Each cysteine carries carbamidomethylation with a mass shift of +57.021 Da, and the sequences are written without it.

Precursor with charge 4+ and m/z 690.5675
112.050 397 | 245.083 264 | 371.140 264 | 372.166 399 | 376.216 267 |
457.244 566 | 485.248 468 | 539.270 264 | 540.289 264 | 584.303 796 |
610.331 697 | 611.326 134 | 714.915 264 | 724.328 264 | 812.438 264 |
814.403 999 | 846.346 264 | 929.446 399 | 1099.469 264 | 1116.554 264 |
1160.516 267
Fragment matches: y(3) = 376.22; a(4) = 457.24; b(4) = 485.25; b(5) = 584.30; y(5) = 610.33; y(7) = 814.40; y(8) = 929.45
Leading candidate: [Gln->pyro-Glu]-QYPIVSIEDGLDESDWDGFAYQTK (prob. 90%)
Modified residues: cyclisation to pyroglutamate on the N-terminus
Precursor error: +4.4 ppm
Share of listed intensity explained: 52%
Cleavages seen: 6 of 23
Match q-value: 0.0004
Protein match: Enolase (eno, P0A6Q1)
Protein's organism: Escherichia coli

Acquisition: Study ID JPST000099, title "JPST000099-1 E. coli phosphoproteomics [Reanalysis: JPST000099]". Sample: Escherichia coli. Sample details: extract: phosphopeptide enrichment. The protease used was trypsin. Measurements were performed with TripleTOF 5600 as the instrument.